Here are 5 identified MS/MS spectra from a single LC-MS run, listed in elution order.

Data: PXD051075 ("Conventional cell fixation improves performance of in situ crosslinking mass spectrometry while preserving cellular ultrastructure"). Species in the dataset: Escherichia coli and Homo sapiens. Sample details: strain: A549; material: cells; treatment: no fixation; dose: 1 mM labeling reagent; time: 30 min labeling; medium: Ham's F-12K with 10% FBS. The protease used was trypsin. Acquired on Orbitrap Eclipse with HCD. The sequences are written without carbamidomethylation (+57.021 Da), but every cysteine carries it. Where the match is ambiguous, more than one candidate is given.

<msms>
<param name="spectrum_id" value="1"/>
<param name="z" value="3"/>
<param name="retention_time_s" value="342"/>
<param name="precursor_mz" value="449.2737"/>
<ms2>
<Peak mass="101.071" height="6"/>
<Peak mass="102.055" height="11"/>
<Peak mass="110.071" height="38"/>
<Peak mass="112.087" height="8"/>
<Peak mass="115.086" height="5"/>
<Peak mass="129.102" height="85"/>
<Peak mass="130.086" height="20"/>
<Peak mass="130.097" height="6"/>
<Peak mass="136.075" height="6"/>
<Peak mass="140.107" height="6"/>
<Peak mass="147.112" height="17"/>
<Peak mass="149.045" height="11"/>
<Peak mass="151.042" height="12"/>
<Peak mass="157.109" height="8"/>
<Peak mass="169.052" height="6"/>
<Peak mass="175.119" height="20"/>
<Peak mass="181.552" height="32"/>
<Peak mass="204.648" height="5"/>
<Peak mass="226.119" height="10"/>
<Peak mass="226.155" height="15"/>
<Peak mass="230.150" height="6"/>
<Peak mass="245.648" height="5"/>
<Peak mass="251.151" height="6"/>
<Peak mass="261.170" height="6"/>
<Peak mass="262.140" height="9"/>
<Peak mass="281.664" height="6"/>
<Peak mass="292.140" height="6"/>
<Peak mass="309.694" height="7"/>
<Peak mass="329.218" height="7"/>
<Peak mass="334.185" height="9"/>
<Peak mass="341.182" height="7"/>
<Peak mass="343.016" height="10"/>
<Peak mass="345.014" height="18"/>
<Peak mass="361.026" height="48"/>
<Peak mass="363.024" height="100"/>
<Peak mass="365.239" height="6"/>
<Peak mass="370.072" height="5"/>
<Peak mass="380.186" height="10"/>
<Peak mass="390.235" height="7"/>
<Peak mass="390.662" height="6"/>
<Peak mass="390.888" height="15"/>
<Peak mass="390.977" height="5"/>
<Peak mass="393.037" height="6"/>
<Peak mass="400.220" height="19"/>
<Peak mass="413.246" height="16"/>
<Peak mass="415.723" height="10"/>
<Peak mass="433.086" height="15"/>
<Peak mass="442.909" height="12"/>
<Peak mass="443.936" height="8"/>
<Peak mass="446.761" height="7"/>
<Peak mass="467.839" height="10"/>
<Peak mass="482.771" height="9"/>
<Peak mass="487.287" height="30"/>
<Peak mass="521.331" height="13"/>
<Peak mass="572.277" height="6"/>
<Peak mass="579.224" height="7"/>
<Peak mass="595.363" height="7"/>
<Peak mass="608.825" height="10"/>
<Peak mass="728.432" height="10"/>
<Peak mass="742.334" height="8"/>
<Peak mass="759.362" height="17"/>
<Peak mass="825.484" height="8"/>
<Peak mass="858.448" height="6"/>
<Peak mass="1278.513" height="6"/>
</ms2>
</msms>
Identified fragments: 129.10: y1-H2O; 110.07: H immonium; 130.09: y1-NH3; 147.11: y1; 413.25: y7++; 521.33: b4; 102.06: E immonium; 728.43: y6; 112.09: R-NH3 immonium; 825.48: y7; 595.36: y10++; 309.69: b5++; 101.07: Q immonium; 365.24: a3; 261.17: b4++
Proposed peptides:
* RVHKPPKVQEK 90%
Modified residues: none; Chemical formula: C60H104N20O15; Explained intensity: 30%; Species: Homo sapiens

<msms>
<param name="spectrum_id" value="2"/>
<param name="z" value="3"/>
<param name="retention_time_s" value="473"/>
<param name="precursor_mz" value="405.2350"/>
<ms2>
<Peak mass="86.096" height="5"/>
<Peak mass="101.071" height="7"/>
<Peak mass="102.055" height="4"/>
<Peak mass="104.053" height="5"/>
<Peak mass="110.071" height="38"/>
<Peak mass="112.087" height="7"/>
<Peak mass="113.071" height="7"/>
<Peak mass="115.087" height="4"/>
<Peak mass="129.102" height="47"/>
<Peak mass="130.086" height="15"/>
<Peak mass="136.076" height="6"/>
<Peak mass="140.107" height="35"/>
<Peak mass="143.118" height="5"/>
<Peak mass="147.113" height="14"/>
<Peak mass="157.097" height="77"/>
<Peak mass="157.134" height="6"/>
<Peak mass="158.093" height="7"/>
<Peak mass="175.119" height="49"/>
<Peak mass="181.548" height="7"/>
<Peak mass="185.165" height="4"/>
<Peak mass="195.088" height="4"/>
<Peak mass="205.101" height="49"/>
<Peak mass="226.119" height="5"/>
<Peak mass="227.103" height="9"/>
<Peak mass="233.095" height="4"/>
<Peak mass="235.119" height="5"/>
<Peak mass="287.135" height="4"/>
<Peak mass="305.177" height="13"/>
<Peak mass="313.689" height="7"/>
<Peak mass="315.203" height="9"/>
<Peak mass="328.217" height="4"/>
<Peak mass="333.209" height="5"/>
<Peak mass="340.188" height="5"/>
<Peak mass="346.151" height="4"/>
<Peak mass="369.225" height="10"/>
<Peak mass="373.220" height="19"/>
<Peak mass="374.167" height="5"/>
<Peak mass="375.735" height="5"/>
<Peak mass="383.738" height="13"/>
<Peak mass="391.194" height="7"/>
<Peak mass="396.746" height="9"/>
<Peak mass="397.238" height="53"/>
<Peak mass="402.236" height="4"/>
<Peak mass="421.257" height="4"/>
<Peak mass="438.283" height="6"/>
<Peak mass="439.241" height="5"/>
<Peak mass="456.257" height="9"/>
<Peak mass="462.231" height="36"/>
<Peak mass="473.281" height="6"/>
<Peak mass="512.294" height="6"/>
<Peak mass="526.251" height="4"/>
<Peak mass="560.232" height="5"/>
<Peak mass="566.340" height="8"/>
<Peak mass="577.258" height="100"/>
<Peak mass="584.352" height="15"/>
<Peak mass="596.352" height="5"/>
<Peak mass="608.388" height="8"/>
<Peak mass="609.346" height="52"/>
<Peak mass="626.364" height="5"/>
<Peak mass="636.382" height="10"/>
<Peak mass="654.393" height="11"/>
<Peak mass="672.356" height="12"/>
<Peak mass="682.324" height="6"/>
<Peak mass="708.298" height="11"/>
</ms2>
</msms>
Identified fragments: 129.10: y1-H2O; 584.35: b5; 130.09: y1-NH3; 147.11: y1; 315.20: y3; 456.26: b4; 566.34: b5-H2O; 112.09: R-NH3 immonium; 333.21: b6-H2O++; 402.24: y4; 102.06: E immonium
Proposed peptides:
* ARVEKVESPAK 90%
Modified residues: none; Chemical formula: C52H92N16O17; Explained intensity: 15%; Species: Homo sapiens
Looks chimeric with: TMDASER (2+, m/z 405.18): 175.12: y1; 233.10: b2; 391.19: y3; 462.23: y4; 577.26: y5; 708.30: y6

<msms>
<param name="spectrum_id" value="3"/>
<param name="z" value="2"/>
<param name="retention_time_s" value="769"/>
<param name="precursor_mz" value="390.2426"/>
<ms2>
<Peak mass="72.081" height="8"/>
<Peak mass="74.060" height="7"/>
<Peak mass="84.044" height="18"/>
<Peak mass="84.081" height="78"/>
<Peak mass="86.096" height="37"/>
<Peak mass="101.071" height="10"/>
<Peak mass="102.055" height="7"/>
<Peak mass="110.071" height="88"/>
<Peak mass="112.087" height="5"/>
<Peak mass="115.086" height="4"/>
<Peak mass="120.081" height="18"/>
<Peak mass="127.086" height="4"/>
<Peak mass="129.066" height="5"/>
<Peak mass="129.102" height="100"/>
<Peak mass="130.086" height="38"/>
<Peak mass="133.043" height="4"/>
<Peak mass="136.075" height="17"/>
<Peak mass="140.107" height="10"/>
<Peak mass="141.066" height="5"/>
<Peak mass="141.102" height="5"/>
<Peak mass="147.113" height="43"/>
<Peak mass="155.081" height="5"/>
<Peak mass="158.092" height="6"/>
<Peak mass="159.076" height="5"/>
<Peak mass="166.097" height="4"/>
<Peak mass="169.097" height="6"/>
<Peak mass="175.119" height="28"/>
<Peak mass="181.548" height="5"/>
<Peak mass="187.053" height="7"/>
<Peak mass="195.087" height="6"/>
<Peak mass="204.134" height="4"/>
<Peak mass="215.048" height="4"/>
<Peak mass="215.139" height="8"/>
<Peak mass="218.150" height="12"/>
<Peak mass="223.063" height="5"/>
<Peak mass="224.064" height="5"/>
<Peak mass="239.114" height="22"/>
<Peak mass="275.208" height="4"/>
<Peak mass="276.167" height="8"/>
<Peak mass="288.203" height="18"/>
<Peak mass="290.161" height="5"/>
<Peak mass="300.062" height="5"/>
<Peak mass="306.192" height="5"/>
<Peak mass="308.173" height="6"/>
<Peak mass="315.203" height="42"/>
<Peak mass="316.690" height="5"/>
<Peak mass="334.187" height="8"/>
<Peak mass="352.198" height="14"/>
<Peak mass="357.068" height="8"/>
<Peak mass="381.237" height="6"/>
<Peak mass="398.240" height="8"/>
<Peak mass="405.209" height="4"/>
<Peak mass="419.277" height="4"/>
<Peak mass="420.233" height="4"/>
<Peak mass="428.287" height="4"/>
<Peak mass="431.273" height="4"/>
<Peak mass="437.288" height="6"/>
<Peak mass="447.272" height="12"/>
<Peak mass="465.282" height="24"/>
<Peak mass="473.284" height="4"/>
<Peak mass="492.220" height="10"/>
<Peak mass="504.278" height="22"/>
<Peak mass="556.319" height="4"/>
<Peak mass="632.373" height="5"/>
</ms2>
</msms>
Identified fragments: 129.10: y1-H2O; 110.07: H immonium; 84.08: K-NH3 immonium; 147.11: y1; 315.20: y3; 130.09: y1-NH3; 86.10: L/I immonium; 465.28: b4; 239.11: b2; 352.20: b3; 218.15: y2; 447.27: b4-H2O; 334.19: b3-H2O; 74.06: T immonium; 437.29: a4; 381.24: parent-H2O++; 428.29: y4
Proposed peptides:
* HTIIPAK 99%
Modified residues: none; Chemical formula: C36H62N10O9; Explained intensity: 61%; Species: Homo sapiens

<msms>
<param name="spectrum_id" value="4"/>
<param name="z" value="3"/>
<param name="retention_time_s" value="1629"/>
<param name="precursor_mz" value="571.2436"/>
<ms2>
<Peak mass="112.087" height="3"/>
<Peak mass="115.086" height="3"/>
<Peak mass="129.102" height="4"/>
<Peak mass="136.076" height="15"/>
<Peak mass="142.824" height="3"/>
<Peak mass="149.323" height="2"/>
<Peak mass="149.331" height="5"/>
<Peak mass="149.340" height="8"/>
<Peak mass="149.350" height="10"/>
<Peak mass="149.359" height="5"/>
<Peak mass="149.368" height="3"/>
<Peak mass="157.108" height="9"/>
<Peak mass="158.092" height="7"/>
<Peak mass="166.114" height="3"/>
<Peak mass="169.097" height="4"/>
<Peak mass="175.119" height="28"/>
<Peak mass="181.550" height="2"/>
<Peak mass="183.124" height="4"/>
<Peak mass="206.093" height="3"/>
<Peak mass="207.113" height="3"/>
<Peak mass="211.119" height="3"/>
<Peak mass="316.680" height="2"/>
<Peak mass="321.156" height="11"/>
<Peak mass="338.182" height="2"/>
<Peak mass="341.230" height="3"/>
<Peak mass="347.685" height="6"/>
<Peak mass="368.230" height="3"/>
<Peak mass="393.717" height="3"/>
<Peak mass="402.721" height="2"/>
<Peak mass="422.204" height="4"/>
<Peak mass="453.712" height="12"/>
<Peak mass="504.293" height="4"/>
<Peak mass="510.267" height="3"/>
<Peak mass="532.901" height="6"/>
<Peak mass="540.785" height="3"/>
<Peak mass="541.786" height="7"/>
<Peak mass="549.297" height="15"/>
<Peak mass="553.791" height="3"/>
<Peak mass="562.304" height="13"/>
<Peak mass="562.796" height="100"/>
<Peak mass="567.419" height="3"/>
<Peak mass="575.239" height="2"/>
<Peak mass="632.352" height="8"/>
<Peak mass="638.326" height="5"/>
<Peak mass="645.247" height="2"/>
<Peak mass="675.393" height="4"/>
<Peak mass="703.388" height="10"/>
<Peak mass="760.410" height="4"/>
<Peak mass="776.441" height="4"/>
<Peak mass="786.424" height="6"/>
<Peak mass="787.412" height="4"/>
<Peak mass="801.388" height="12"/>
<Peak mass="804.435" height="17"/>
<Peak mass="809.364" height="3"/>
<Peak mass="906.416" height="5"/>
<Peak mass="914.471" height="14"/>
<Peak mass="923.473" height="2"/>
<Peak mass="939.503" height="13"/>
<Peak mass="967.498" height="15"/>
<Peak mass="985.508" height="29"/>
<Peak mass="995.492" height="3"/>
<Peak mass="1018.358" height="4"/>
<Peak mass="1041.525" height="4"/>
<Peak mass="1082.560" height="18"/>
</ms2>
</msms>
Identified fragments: 175.12: y1; 136.08: Y immonium; 157.11: y1-H2O; 158.09: y1-NH3; 347.69: y5++; 532.90: y12+++; 1018.36: b8; 112.09: R-NH3 immonium; 166.11: y2++; 645.25: b5
Proposed peptides:
* DREEDEEDAYERR 90%
Modified residues: none; Chemical formula: C67H102N22O31; Explained intensity: 16%; Species: Homo sapiens

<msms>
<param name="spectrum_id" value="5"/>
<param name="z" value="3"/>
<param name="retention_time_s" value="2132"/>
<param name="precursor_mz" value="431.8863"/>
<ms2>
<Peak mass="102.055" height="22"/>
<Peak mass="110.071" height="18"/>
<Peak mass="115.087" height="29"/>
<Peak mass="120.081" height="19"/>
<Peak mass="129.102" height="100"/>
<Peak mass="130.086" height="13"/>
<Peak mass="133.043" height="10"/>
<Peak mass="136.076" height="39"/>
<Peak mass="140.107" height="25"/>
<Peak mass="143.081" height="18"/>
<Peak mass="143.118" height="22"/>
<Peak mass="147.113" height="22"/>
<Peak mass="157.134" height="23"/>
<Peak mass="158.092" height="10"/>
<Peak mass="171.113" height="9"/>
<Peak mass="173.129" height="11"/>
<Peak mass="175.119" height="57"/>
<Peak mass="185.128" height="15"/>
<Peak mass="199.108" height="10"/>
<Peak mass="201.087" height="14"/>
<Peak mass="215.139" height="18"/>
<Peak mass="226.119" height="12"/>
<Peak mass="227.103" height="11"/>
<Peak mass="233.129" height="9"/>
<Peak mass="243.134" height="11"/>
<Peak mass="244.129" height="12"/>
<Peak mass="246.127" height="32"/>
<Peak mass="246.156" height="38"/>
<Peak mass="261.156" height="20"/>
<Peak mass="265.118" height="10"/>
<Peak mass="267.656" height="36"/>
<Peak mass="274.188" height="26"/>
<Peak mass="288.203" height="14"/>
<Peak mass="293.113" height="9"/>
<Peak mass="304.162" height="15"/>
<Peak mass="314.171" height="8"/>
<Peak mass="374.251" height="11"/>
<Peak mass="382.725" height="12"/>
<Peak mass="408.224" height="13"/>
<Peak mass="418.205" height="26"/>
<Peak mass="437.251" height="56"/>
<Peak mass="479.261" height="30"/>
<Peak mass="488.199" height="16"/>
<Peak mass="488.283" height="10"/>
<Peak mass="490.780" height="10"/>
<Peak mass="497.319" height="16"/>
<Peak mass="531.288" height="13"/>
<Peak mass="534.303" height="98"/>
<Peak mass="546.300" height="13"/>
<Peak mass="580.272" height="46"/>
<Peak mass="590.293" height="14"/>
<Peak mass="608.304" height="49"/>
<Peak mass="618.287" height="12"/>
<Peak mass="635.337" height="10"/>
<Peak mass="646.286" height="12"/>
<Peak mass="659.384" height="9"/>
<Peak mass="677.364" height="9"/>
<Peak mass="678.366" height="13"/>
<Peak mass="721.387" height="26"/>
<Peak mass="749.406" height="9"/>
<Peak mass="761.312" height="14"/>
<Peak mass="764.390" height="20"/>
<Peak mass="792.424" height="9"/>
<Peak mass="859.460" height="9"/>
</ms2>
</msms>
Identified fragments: 129.10: y1-H2O; 136.08: Y immonium; 115.09: a2; 102.06: E immonium; 147.11: y1; 143.08: b2; 546.30: y5; 130.09: y1-NH3; 374.25: y3; 859.46: y8; 659.38: y6
Proposed peptides:
* AAYEAELGDARK 85%
Modified residues: none; Chemical formula: C55H88N16O20; Explained intensity: 21%
Looks chimeric with: AAIEAFNK (2+, m/z 432.23): 261.16: y2; 408.22: y3; 479.26: y4; 608.30: y5; 721.39: y6; 792.42: y7